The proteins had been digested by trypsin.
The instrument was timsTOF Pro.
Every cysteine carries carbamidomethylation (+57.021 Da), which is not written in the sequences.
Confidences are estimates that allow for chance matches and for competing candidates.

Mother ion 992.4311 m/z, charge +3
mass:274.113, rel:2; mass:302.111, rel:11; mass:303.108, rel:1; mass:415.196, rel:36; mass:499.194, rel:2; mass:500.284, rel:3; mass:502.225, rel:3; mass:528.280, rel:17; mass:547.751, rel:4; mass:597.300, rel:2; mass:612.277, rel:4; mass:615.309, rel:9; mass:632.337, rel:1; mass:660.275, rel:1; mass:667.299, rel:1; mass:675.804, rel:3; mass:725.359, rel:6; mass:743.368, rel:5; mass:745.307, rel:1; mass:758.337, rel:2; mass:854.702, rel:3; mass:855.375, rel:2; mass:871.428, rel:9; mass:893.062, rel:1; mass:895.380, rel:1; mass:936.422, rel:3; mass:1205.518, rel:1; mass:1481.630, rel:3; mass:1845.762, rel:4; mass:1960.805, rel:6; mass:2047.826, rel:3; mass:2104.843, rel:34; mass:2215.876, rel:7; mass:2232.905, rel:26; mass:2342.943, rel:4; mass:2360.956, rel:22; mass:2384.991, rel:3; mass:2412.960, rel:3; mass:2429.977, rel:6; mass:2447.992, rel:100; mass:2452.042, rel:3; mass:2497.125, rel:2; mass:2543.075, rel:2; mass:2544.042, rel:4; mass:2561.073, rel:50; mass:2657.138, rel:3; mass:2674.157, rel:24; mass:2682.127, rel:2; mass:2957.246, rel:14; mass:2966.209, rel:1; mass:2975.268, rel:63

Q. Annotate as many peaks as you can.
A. y21 2447.992; p 2975.268; y22 2561.073; b3 415.196; y18 2104.843; y19 2232.905; y23 2674.157; y20 2360.956; b4 528.280; b2 302.111; b7 871.428; b5 615.309; y19-17 2215.876; y21-18 2429.977; y16 1960.805; b6-18 725.359; b6 743.368; y15 1845.762; y20-18 2342.943; y9^2+ 547.751; y22-17 2544.042; y23-17 2657.138; y17 2047.826; y7 936.422; a4 500.284; y11^2+ 675.804; y22-18 2543.075; b5-18 597.300; b23 2682.127; y5 660.275; y11-17^2+ 667.299; y10-17 1205.518

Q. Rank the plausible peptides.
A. DWLISQQGSDGCFMQQGTLYHNDM(+15.99)K
Est. probability: 99%
Also possible: none

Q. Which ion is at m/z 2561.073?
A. The m/z 2561.073 peak is y22, meaning the last 22 residues (ISQQGSDGCFMQQGTLYHNDMK), charge 1+.

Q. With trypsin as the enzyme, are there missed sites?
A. Zero missed sites.

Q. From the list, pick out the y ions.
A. y5, y7, y9, y11, y15, y16, y17, y18, y19, y20, y21, y22 and y23.